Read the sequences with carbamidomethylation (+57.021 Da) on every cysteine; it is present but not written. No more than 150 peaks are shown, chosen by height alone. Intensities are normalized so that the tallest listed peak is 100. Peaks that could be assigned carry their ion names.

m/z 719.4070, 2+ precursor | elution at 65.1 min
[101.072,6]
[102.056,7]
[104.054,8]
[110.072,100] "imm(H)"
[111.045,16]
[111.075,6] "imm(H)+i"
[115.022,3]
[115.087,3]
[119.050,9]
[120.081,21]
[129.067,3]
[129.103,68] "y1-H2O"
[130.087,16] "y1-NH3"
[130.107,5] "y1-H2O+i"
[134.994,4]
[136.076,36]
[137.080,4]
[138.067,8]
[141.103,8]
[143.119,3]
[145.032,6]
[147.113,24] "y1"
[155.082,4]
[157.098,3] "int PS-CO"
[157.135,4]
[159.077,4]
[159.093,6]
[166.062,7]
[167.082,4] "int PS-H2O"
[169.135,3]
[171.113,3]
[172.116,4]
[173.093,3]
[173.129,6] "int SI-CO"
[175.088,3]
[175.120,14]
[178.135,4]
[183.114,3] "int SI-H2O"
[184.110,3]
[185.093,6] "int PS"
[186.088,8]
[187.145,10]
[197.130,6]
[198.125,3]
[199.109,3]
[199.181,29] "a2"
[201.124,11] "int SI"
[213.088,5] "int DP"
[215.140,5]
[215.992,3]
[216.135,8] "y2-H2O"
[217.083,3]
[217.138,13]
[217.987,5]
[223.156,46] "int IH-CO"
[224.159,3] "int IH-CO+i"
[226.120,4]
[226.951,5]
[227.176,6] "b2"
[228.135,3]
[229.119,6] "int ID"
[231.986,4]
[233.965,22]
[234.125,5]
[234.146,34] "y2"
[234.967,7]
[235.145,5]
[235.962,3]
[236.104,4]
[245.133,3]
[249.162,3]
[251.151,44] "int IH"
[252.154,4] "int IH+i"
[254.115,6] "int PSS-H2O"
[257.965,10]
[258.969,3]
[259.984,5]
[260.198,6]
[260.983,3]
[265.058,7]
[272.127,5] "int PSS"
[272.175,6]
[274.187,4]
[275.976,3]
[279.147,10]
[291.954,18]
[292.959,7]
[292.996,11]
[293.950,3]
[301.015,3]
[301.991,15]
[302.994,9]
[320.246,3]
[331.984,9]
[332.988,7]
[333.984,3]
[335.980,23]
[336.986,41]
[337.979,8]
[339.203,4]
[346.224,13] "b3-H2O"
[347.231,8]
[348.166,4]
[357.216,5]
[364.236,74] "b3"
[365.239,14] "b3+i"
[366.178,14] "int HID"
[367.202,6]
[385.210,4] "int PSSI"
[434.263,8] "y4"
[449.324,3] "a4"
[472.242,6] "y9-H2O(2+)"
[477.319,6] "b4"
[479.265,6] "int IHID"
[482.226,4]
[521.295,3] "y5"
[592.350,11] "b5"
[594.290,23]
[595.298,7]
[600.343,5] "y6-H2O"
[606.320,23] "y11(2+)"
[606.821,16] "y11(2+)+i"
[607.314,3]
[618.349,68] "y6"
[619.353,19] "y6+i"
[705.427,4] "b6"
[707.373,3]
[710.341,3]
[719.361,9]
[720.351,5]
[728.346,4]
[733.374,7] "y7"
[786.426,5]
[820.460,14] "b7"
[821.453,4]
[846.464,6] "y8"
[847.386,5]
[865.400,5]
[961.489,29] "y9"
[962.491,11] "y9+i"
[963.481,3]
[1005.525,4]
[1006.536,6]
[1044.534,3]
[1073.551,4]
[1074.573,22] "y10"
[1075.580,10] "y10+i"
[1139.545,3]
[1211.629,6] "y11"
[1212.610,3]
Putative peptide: IIHIDIDPSSISK
Confidence in the match: 99%
Other candidates: -
Modifications: none; Chemical formula: C64H108N16O21; Calculated mass: 1436.7875 Da; Mass error: +8.3 ppm; Explained intensity: 55%; Protein: Acetolactate synthase (ilvB, Q1PZC9); Protein positions: 304-316; Measured neutral mass: 1436.799 Da

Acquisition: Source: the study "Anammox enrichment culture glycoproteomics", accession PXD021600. Species listed for the study: Candidatus Kuenenia stuttgartensis and Candidatus Brocadia sapporoensis. Sample conditions: material: enrichment culture biomass. Proteins were subjected to digestion with trypsin. Fragmentation by HCD; spectra measured on Q Exactive.